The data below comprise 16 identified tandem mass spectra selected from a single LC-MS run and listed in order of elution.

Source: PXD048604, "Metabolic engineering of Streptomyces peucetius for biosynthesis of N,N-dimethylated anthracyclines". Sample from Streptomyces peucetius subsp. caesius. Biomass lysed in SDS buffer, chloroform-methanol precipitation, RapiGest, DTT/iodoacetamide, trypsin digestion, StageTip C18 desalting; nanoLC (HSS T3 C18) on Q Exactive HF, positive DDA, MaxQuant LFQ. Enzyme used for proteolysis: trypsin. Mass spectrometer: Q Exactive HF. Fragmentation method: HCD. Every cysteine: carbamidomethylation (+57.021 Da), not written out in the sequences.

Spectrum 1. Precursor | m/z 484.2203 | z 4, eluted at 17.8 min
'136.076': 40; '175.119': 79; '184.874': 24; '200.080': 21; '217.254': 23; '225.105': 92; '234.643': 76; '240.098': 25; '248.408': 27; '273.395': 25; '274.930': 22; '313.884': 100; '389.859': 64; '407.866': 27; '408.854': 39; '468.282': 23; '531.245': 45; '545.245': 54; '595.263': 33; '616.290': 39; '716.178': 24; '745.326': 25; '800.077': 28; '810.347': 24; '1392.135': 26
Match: MRQEAEQYADEDHRR [good, 90%]
Mods: none
Share of listed intensity explained: 44%
Cleavages seen: 6 of 14
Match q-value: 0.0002
Protein: Chaperone protein DnaK (dnaK, A0ABY6IB50)
Organism: Streptomyces peucetius
Neutral mass: 1932.852 Da
Explained peaks:
136.076,imm Y
175.119,y1
234.643,y3²⁺
468.282,y3
531.245,y8²⁺
545.245,b4
595.263,y9²⁺
616.290,b5
745.326,b6
810.347,y6-NH3

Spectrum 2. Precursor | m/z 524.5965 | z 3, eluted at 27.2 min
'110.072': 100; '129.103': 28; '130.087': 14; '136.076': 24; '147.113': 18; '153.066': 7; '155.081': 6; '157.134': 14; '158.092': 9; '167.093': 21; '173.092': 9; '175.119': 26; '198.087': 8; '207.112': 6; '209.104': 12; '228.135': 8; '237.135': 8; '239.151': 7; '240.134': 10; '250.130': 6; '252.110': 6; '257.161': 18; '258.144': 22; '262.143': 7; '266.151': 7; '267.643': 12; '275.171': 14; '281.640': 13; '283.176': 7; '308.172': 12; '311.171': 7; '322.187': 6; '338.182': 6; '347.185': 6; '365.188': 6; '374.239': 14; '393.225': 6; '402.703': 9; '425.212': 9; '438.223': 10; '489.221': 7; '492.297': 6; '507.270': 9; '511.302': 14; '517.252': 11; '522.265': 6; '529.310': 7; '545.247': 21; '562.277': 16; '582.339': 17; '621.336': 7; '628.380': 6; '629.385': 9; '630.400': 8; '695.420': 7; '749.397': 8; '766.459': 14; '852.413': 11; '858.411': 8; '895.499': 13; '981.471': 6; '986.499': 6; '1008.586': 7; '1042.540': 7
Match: LAYATAEQEEKYR [good, 90%]
Mods: none
Share of listed intensity explained: 12%
Cleavages seen: 4 of 12
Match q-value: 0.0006
Protein: DNA 3'-5' helicase (OGH68_16230, A0ABY6IAV2)
Organism: Streptomyces peucetius
Neutral mass: 1570.768 Da
Explained peaks:
136.076,imm Y
157.134,a2
158.092,y1-NH3
175.119,y1
338.182,y2
852.413,y6
981.471,y7

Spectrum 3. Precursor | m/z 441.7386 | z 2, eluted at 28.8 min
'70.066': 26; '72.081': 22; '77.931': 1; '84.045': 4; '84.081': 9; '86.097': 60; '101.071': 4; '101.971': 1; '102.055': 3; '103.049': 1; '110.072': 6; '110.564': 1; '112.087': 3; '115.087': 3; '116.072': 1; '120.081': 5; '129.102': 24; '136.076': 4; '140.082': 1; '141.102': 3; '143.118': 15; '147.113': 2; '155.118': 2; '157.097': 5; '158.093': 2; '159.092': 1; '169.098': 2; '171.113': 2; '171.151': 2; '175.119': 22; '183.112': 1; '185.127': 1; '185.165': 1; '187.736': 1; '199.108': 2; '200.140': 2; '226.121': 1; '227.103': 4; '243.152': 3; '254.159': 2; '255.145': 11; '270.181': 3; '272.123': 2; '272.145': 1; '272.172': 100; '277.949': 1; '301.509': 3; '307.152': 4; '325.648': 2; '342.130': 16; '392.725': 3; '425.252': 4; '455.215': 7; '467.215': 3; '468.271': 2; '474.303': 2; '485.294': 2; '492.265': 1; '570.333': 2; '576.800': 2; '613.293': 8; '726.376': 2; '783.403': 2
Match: VGLPEDPR [good, 95%]
Mods: none
Share of listed intensity explained: 79%
Cleavages seen: 5 of 7
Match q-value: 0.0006
Neutral mass: 881.463 Da
Explained peaks:
70.066,imm P
72.081,imm V
84.045,imm E-H2O
86.097,imm L/I
102.055,imm E
112.087,imm R-NH3
129.102,a2
143.118,internal GL-CO
157.097,b2
158.093,y1-NH3
171.113,internal GL
175.119,y1
199.108,internal PE-CO
227.103,internal PE
254.159,y2-H2O
255.145,y2-NH3
270.181,b3
272.172,y2
307.152,y5²⁺
342.130,internal PED
455.215,internal LPED
613.293,y5
726.376,y6
783.403,y7

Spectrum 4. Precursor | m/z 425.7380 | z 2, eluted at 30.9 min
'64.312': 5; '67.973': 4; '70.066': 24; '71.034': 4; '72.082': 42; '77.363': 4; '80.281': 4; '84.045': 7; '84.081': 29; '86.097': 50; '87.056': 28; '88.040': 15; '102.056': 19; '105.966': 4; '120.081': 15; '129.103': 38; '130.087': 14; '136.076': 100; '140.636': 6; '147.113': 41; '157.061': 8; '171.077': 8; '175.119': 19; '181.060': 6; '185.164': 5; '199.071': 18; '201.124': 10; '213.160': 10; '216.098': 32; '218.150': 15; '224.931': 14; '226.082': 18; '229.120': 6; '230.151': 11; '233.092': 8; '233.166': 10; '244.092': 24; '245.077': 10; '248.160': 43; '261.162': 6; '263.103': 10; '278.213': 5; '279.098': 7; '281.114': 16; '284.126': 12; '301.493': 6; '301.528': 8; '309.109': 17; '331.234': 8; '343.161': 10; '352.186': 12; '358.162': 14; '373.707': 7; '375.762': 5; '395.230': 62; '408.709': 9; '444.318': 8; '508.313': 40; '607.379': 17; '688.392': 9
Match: NEVIFTK [firm, 99%]
Mods: none
Share of listed intensity explained: 58%
Cleavages seen: 5 of 6
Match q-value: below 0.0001
Neutral mass: 849.461 Da
Explained peaks:
72.082,imm V
84.045,imm E-H2O
84.081,imm K-NH3
86.097,imm L/I
87.056,a1
102.056,imm E
120.081,imm F
129.103,y1-H2O
130.087,y1-NH3
147.113,y1
185.164,internal VI-CO
201.124,internal EV-CO
213.160,internal VI
216.098,a2
226.082,b2-H2O
229.120,internal EV
230.151,y2-H2O
233.166,internal IF-CO
244.092,b2
248.160,y2
261.162,internal IF
343.161,b3
395.230,y3
508.313,y4
607.379,y5

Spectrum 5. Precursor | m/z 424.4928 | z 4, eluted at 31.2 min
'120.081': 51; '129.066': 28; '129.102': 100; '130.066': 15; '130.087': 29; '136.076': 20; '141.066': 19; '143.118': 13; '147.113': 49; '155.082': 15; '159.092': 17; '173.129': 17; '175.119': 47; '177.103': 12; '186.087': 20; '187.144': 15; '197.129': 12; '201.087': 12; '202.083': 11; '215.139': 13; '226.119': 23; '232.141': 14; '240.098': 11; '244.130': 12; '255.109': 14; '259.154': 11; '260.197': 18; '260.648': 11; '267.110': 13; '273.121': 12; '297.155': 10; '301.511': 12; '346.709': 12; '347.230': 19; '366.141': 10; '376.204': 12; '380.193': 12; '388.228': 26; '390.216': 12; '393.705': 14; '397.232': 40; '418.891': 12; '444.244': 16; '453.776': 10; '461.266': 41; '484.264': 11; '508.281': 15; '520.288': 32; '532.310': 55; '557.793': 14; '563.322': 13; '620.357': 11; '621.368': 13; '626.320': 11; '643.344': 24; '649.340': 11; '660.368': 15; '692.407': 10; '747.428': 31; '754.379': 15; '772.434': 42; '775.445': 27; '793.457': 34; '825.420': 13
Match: KIHEIATIEQANSIK [firm, 99%]
Mods: none
Share of listed intensity explained: 45%
Cleavages seen: 11 of 14
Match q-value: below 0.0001
Protein: Large ribosomal subunit protein bL9 (rplI, A0ABY6IBA9)
Organism: Streptomyces peucetius
Neutral mass: 1693.942 Da
Explained peaks:
129.102,y1-H2O
130.087,y1-NH3
147.113,y1
255.109,internal ANS-H2O
260.197,y2
273.121,internal ANS
346.709,b6²⁺
347.230,y3
380.193,internal IHE
388.228,b7-H2O²⁺
397.232,b7²⁺
444.244,y4-NH3
453.776,b8²⁺
461.266,y4
508.281,b4
532.310,y5
621.368,b5
643.344,y6-NH3
660.368,y6
692.407,b6
775.445,b7-H2O
793.457,b7

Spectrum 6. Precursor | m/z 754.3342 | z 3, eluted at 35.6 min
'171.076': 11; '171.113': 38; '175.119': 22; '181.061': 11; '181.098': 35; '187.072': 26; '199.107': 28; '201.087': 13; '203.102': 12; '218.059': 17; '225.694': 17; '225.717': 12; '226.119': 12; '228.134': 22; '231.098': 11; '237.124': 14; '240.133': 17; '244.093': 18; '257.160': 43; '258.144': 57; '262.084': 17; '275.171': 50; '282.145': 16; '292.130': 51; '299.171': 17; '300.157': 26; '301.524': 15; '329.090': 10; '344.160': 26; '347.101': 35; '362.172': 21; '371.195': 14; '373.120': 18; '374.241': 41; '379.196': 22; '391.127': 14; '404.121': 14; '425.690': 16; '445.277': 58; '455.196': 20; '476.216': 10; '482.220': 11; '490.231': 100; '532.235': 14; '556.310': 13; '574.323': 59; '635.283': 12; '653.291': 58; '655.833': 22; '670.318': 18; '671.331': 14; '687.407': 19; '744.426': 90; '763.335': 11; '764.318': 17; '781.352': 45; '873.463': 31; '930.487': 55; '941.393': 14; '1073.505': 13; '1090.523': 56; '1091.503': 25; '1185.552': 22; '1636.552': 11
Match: PTYQYQCTECGEGLEAVQK [firm, 99%]
Mods: only the fixed ones
Share of listed intensity explained: 81%
Cleavages seen: 15 of 18
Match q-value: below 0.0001
Neutral mass: 2259.981 Da
Explained peaks:
171.113,a2
181.098,b2-H2O
187.072,internal GE
199.107,b2
201.087,internal EA
203.102,internal TE-CO
218.059,internal CG
228.134,internal VQ
231.098,internal TE
244.093,internal GEG
257.160,y2-H2O
258.144,y2-NH3
262.084,internal CT
275.171,y2
282.145,internal EGL-H2O
292.130,internal YQ
299.171,internal AVQ
300.157,internal EGL
329.090,internal ECG-H2O
344.160,b3-H2O
347.101,internal ECG
362.172,b3
371.195,internal GLEA
373.120,internal CTE-H2O
374.241,y3
391.127,internal CTE
404.121,internal CGEG
445.277,y4
455.196,internal YQY
490.231,b4
556.310,y5-H2O
574.323,y5
635.283,b5-H2O
653.291,b5
687.407,y6
744.426,y7
763.335,b6-H2O
764.318,b6-NH3
781.352,b6
873.463,y8
930.487,y9
941.393,b7
1073.505,y10-NH3
1090.523,y10

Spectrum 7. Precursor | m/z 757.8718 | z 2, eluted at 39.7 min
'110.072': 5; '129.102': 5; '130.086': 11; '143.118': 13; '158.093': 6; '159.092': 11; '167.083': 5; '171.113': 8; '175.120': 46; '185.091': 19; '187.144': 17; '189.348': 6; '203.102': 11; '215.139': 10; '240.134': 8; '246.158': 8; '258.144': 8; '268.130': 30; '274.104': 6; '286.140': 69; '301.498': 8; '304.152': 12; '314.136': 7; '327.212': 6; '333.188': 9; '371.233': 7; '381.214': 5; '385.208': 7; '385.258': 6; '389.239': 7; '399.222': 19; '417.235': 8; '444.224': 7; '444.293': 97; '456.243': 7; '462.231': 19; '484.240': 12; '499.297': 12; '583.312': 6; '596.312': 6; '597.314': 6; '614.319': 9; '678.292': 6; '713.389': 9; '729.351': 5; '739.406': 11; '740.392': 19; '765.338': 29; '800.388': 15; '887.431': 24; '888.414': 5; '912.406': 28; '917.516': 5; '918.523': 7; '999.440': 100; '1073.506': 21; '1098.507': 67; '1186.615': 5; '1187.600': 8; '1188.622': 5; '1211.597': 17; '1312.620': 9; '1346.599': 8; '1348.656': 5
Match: TTTIVSFSTDESAR [firm, 99%]
Mods: none
Share of listed intensity explained: 52%
Cleavages seen: 10 of 13
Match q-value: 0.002
Protein: ornithine aminotransferase (rocD, A0ABY6IER2)
Organism: Streptomyces peucetius
Neutral mass: 1513.729 Da
Explained peaks:
158.093,y1-NH3
175.120,y1
185.091,b2-H2O
187.144,internal TI-CO
203.102,b2
215.139,internal TI
246.158,y2
286.140,b3-H2O
304.152,b3
333.188,y3
389.239,a4
399.222,b4-H2O
417.235,b4
444.224,y4-H2O
462.231,y4
765.338,y7
912.406,y8
999.440,y9
1098.507,y10
1211.597,y11
1312.620,y12
Probably co-isolated: VASGEWSADDNPLR, charge 2, m/z 758.86; its peaks: b2 171.113, b3 258.144, y3 385.258, y4 499.297, y6 729.351, y7 800.388, y9 1073.506, y12 1346.599

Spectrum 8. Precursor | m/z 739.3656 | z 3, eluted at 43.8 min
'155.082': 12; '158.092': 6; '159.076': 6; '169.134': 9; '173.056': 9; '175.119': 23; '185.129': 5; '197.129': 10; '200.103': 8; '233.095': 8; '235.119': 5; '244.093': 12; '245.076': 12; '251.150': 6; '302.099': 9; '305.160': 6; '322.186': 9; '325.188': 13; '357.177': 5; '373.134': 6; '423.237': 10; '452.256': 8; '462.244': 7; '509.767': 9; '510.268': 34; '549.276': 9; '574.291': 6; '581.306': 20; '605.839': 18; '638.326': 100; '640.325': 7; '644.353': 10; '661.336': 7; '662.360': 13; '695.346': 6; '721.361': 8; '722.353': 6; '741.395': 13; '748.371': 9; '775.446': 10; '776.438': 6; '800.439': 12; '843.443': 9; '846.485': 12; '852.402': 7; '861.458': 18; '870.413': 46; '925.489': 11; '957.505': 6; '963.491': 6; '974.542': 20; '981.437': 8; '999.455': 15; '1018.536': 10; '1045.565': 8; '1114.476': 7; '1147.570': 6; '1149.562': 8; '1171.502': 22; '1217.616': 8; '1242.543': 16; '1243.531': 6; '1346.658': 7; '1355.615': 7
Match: GAAPVQHSILAGDEMTGASTFR [firm, 99%]
Mods: none
Share of listed intensity explained: 76%
Cleavages seen: 15 of 21
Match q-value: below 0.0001
Neutral mass: 2215.075 Da
Explained peaks:
158.092,y1-NH3
159.076,internal TG
169.134,internal PV-CO
173.056,internal GD
175.119,y1
185.129,internal LA
197.129,internal PV
200.103,b3
233.095,internal MT
244.093,internal AGD
245.076,internal DE
302.099,internal GDE
305.160,y2-NH3
322.186,y2
325.188,internal PVQ
357.177,internal LAGD
373.134,internal AGDE
423.237,y3
462.244,internal PVQH
510.268,y4
549.276,internal PVQHS
581.306,y5
638.326,y6
661.336,b7
662.360,internal PVQHSI
721.361,y7-H2O
722.353,y7-NH3
748.371,b8
843.443,b9-H2O
852.402,y8-H2O
861.458,b9
870.413,y8
957.505,b10-NH3
974.542,b10
981.437,y9-H2O
999.455,y9
1045.565,b11
1114.476,y10
1171.502,y11
1217.616,b13
1242.543,y12
1346.658,b14
1355.615,y13

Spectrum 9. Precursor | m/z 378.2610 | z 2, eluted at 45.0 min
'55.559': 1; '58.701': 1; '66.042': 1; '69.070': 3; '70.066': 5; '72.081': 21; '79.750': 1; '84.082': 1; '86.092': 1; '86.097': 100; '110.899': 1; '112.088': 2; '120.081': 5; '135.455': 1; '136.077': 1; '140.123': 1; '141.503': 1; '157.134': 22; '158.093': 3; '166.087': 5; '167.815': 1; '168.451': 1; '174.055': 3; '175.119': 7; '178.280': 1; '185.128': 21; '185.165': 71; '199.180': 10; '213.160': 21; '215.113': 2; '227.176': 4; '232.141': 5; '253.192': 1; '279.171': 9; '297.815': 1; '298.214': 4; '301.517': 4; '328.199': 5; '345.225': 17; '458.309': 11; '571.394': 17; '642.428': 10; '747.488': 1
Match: IALILGR [firm, 98%]
Mods: none
Share of listed intensity explained: 59%
Cleavages seen: 6 of 6
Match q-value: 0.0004
Neutral mass: 754.507 Da
Explained peaks:
86.097,imm L/I
112.088,imm R-NH3
157.134,a2
158.093,y1-NH3
175.119,y1
185.128,b2
199.180,internal LI-CO
215.113,y2-NH3
227.176,internal LI
232.141,y2
298.214,b3
328.199,y3-NH3
345.225,y3
458.309,y4
571.394,y5
642.428,y6

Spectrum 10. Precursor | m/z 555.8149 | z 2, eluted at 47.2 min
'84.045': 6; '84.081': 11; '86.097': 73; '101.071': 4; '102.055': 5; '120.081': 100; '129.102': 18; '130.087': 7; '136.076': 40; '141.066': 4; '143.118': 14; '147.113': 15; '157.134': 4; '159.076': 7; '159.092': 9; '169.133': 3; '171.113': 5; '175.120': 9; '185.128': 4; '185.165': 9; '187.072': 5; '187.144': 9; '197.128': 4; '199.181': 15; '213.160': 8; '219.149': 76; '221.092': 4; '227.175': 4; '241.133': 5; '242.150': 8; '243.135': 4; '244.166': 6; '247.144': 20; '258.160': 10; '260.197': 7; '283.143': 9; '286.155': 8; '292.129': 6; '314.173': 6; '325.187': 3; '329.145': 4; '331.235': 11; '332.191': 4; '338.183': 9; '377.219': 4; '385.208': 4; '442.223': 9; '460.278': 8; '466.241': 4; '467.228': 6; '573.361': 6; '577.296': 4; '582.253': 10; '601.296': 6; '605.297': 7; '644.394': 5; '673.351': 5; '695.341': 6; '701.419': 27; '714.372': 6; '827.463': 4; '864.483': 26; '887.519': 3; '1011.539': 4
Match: VFYGAIEAIK [firm, 99%]
Mods: none
Share of listed intensity explained: 68%
Cleavages seen: 8 of 9
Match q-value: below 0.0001
Neutral mass: 1109.615 Da
Explained peaks:
84.045,imm E-H2O
84.081,imm K-NH3
86.097,imm L/I
102.055,imm E
120.081,imm F
129.102,y1-H2O
130.087,y1-NH3
136.076,imm Y
147.113,y1
157.134,internal AI-CO
185.128,internal AI
219.149,a2
221.092,internal YG
242.150,internal GAI
243.135,internal IE
247.144,b2
260.197,y2
292.129,internal YGA
314.173,internal AIE
331.235,y3
385.208,internal AIEA
460.278,y4
467.228,b4
573.361,y5
644.394,y6
701.419,y7
864.483,y8

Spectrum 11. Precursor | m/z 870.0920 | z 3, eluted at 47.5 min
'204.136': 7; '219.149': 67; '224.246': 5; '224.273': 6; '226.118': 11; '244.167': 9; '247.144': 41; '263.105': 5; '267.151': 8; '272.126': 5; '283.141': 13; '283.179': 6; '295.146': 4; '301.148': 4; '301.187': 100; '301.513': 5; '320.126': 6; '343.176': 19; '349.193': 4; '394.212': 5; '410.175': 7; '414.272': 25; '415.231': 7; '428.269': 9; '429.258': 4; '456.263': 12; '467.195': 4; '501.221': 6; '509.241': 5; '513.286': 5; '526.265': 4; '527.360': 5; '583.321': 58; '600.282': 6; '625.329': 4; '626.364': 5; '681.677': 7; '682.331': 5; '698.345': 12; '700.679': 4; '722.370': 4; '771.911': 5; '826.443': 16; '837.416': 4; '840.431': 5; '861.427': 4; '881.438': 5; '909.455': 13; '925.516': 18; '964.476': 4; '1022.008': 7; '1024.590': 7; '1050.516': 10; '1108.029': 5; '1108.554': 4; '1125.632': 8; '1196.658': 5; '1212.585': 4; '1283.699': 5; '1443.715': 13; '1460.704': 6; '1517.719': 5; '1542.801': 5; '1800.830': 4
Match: VFFDGPQGSMVCSATVVKDPANPGK [firm, 99%]
Mods: only the fixed ones
Share of listed intensity explained: 73%
Cleavages seen: 19 of 24
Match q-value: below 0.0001
Protein: Secreted protein (OGH68_27665, A0ABY6ICZ8)
Organism: Streptomyces peucetius
Neutral mass: 2607.254 Da
Explained peaks:
204.136,y2
219.149,a2
226.118,internal PQ
247.144,b2
263.105,internal FD
267.151,internal FF-CO
283.141,internal GPQ
283.179,y3-H2O
295.146,internal FF
301.187,y3
320.126,internal FDG
394.212,b3
410.175,internal FFD
415.231,y4
467.195,internal FFDG
509.241,b4
583.321,y6
600.282,internal PQGSMV
698.345,y7
722.370,y14²⁺
771.911,y15²⁺
826.443,y8
837.416,y16²⁺
909.455,y18²⁺
925.516,y9
964.476,y19-H2O²⁺
1022.008,y20²⁺
1024.590,y10
1050.516,y21²⁺
1108.029,y22²⁺
1125.632,y11
1196.658,y12
1283.699,y13
1443.715,y14
1542.801,y15

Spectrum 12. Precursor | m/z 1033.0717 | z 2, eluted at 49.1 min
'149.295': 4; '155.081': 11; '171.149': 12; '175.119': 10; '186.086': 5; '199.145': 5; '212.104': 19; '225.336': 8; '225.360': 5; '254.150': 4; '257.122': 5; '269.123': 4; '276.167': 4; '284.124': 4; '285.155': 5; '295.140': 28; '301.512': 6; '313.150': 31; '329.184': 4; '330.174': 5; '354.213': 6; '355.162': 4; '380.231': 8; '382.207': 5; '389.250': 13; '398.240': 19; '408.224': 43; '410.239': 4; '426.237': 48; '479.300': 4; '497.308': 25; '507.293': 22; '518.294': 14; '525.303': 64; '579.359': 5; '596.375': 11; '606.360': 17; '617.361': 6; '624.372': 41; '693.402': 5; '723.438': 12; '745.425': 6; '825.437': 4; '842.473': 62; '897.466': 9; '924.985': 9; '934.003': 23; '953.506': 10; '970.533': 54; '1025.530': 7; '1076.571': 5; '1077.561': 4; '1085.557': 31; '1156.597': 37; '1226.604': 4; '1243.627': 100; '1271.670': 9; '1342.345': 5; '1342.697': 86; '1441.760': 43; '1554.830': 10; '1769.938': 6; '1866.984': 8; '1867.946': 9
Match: VVPGGTLVVSADQPGAVELTR [firm, 99%]
Mods: none
Share of listed intensity explained: 74%
Cleavages seen: 16 of 20
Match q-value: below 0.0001
Neutral mass: 2064.129 Da
Explained peaks:
155.081,internal PG
171.149,a2
175.119,y1
199.145,b2
212.104,internal PGG
254.150,internal VPG
276.167,y2
313.150,internal PGGT
329.184,internal GGTL
389.250,y3
410.239,b5
426.237,internal PGGTL
518.294,y4
525.303,internal PGGTLV
596.375,a7
606.360,b7-H2O
617.361,y5
624.372,b7
723.438,b8
745.425,y7
825.437,y8-NH3
842.473,y8
924.985,y19-H2O²⁺
934.003,y19²⁺
953.506,y9-NH3
970.533,y9
1085.557,y10
1156.597,y11
1226.604,y12-NH3
1243.627,y12
1342.697,y13
1441.760,y14
1769.938,y18
1866.984,y19

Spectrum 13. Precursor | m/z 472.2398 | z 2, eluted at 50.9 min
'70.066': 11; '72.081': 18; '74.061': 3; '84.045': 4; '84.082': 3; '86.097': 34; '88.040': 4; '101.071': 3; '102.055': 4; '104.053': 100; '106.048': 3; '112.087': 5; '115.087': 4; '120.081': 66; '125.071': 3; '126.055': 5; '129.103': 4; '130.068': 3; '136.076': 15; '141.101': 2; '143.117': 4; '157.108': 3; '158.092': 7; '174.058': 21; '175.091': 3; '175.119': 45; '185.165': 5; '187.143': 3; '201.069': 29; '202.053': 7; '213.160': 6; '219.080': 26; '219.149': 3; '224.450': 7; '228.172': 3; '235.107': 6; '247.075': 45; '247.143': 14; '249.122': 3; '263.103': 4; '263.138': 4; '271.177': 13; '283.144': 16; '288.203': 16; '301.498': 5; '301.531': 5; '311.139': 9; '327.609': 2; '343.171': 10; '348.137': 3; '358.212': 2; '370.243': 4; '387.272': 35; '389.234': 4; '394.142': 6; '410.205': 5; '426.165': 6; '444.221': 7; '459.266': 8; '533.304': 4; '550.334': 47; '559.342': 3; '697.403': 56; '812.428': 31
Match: MDFYVLR [firm, 99%]
Mods: none
Share of listed intensity explained: 77%
Cleavages seen: 6 of 6
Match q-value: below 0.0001
Protein: Thioesterase family protein (OGH68_27430, A0ABY6ICU6)
Organism: Streptomyces peucetius
Neutral mass: 942.465 Da
Explained peaks:
72.081,imm V
86.097,imm L/I
88.040,imm D
104.053,imm M
112.087,imm R-NH3
120.081,imm F
136.076,imm Y
157.108,y1-H2O
158.092,y1-NH3
175.119,y1
185.165,internal VL-CO
213.160,internal VL
219.080,a2
235.107,internal DF-CO
247.075,b2
263.103,internal DF
263.138,internal YV
271.177,y2-NH3
283.144,internal FY-CO
288.203,y2
311.139,internal FY
370.243,y3-NH3
387.272,y3
394.142,b3
410.205,internal FYV
426.165,internal DFY
533.304,y4-NH3
550.334,y4
697.403,y5
812.428,y6

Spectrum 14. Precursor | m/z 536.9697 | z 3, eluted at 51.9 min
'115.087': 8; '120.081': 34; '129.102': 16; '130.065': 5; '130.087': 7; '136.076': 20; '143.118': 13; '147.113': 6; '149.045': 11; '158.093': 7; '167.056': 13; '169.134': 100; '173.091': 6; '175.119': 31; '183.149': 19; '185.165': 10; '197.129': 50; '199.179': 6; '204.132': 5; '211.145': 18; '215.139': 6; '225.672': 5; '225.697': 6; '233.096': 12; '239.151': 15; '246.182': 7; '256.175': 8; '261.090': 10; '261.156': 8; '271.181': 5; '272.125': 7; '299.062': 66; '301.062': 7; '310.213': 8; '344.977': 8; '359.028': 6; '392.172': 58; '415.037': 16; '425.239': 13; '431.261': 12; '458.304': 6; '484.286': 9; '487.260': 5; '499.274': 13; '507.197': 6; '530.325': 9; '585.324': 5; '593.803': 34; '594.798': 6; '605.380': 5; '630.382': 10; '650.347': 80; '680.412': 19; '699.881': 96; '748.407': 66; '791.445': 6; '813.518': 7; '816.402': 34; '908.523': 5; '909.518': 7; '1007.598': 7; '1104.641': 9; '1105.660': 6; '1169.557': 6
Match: IPVLDVRPLVDCGR [firm, 99%]
Mods: only the fixed ones
Share of listed intensity explained: 60%
Cleavages seen: 8 of 13
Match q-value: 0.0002
Protein: Alpha-1,4-glucan:maltose-1-phosphate maltosyltransferase (glgE, A0ABY6IEZ7)
Organism: Streptomyces peucetius
Neutral mass: 1607.887 Da
Explained peaks:
158.093,y1-NH3
169.134,internal PV-CO
175.119,y1
183.149,a2
197.129,internal PV
211.145,b2
256.175,internal VR
310.213,b3
392.172,y3
425.239,internal PVLD
484.286,internal LDVR
499.274,y13³⁺
507.197,y4
593.803,y10²⁺
650.347,y11²⁺
680.412,internal PVLDVR
699.881,y12²⁺
748.407,y13²⁺
816.402,y7

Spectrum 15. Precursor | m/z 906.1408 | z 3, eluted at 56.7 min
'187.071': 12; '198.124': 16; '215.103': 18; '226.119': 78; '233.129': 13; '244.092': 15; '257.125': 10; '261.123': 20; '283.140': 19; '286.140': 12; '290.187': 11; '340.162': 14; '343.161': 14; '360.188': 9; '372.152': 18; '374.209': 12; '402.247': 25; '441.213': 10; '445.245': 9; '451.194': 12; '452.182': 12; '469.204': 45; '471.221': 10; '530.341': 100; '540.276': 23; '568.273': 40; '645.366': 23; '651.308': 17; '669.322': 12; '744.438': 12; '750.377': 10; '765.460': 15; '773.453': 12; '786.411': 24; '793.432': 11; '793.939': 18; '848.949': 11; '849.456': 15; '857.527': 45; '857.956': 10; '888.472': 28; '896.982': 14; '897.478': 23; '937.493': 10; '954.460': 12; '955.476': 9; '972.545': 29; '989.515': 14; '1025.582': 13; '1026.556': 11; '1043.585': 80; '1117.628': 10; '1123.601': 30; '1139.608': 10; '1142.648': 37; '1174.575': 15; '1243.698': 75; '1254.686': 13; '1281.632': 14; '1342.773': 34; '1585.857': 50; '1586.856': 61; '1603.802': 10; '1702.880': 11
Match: VDAGQPYLAVVDYAHKTDAVESVLR [firm, 99%]
Mods: none
Share of listed intensity explained: 17%
Cleavages seen: 12 of 24
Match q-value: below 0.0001
Protein: UDP-N-acetylmuramoyl-L-alanyl-D-glutamate--2,6-diaminopimelate ligase (murE, A0ABY6I3T1)
Organism: Streptomyces peucetius
Neutral mass: 2715.401 Da
Explained peaks:
215.103,b2
286.140,b3
343.161,b4
471.221,b5
540.276,a6
568.273,b6
773.453,y7
888.472,y8
989.515,y9
1117.628,y10
1123.601,y20²⁺
1254.686,y11
1603.802,y14
1702.880,y15

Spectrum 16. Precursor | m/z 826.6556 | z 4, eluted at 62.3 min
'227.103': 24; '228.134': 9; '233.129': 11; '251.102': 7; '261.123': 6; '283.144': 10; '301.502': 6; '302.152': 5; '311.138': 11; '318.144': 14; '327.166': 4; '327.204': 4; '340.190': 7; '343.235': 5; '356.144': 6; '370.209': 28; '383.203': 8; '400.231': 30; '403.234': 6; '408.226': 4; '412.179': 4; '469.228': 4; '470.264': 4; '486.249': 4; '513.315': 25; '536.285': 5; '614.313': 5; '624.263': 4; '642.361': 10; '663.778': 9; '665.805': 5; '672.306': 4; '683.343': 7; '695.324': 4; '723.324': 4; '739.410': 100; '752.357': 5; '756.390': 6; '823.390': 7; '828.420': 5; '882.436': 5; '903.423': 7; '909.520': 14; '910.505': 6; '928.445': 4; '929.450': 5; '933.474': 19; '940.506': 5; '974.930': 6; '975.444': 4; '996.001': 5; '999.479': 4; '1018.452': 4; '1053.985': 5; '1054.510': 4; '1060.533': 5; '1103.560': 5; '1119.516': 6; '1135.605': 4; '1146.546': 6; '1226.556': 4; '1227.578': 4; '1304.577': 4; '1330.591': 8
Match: LKDAADWQAFYGSEHAGTWPYGLPELPGAR [good, 90%]
Mods: none
Share of listed intensity explained: 58%
Cleavages seen: 11 of 29
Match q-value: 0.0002
Neutral mass: 3302.593 Da
Explained peaks:
227.103,internal PE
233.129,internal PY-CO
261.123,internal PY
283.144,internal FY-CO
311.138,internal FY
318.144,internal PYG
340.190,b3-NH3
370.209,y7²⁺
383.203,y4-NH3
400.231,y4
513.315,y5
614.313,b6
642.361,y6
739.410,y7
909.520,y9
928.445,b8
974.930,b18²⁺
999.479,b9
1146.546,b10
1226.556,b22²⁺